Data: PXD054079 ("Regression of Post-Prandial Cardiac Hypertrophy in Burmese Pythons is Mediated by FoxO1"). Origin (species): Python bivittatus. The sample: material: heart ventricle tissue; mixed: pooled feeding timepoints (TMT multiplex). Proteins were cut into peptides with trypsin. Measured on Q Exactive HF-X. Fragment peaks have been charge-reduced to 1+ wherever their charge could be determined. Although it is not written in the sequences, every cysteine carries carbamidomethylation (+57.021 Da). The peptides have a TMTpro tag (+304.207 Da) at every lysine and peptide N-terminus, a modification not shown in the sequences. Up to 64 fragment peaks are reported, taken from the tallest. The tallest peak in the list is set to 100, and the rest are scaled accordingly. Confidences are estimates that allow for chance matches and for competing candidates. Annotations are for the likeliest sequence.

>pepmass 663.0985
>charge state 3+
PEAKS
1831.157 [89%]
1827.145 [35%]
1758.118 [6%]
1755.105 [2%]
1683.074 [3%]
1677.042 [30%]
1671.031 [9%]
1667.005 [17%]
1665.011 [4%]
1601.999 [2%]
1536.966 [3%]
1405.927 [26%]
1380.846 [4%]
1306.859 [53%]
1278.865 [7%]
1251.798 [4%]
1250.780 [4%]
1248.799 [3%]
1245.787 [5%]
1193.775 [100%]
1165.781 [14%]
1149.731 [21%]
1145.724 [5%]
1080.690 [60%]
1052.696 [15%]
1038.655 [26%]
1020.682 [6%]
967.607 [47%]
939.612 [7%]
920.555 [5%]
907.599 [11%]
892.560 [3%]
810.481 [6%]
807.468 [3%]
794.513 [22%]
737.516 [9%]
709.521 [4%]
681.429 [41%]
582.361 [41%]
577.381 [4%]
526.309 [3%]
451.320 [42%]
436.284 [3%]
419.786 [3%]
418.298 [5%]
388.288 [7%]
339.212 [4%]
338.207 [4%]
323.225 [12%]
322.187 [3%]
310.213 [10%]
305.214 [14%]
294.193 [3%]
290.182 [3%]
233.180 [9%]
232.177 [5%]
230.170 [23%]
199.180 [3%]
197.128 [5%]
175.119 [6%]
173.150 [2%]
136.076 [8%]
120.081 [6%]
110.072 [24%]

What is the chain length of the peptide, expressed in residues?
9 residues in total.

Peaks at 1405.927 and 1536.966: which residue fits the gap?
The spacing of 131.039 matches methionine (M), whose residue mass is 131.040.

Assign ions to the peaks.
451.32 = y1 +K, 582.36 = y2 +M, 681.43 = y3 +V, 794.51 = y4 +I, 907.60 = y5 +L, 1020.68 = y6 +L, 1149.73 = y7 +E, 1250.78 = y8 +T, 737.52 = b1 +K, 419.79 = b2++ +T, 967.61 = b3 +E, 1080.69 = b4 +L, 1193.78 = b5 +L, 1306.86 = b6 +I, 1405.93 = b7 +V, 1536.97 = b8 +M, 709.52 = a1, 939.61 = a3, 1052.70 = a4, 1165.78 = a5, 1278.87 = a6, 305.21 = whole tag

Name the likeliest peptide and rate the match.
{"KTELLIVMK": 0.99}

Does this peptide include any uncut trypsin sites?
Yes; the enzyme missed 1, after K1.

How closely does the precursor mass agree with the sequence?
A theoretical m/z of 663.0984 puts the error at +0.2 ppm.